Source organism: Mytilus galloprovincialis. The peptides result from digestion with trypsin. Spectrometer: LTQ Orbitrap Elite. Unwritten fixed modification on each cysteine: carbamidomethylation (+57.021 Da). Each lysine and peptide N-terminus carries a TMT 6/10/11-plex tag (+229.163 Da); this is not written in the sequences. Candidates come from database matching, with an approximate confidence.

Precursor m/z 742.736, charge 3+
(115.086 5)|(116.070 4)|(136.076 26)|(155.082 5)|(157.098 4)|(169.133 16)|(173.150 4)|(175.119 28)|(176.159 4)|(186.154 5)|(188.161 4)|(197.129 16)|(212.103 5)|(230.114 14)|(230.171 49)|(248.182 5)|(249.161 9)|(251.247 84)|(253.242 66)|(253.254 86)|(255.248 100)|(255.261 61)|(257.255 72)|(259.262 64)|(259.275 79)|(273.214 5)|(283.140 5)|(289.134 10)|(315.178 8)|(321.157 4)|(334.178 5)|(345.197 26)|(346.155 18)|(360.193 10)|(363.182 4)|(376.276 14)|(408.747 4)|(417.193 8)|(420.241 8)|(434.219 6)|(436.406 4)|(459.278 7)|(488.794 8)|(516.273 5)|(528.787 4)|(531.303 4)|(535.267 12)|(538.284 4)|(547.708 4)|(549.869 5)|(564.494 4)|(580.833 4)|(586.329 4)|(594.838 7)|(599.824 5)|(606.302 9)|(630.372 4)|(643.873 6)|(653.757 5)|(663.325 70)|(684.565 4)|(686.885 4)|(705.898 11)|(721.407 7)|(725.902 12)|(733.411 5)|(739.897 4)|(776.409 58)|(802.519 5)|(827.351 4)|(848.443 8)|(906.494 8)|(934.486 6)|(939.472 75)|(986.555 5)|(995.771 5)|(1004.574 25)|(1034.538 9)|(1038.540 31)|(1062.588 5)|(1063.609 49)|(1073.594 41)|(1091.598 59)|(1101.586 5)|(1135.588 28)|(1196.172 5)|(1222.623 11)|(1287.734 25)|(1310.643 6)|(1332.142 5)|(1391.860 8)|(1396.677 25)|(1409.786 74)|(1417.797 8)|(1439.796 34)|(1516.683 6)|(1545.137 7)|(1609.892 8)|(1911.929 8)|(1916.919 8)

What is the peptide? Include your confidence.
DKQSSSPVYLGATAGMR, secure

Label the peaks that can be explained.
imm. Y	136.076
y1	175.119
int. GAT-H2O	212.103
int. GAT	230.114
whole tag	230.171
y2-NH3	289.134
int. YLG	334.178
b1	345.197
y3-NH3	346.155
int. PVY	360.193
y3	363.182
y4-NH3	417.193
y4	434.219
b4^2	459.278
y5	535.267
b7^2	594.838
y6	606.302
y7	663.325
b9^2	725.902
y8	776.409
a3	802.519
y9	939.472
b5	1004.574
y10	1038.540
b6-H2O	1073.594
y11	1135.588
y12	1222.623
b8	1287.734
y14	1396.677

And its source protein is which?
Apyrase (MGAL_10B058725, A0A8B6DSD2), residues 200 to 216.

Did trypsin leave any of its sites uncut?
1 left uncut: after K2.

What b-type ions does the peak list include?
b1, b4, b5, b7, b8 and b9.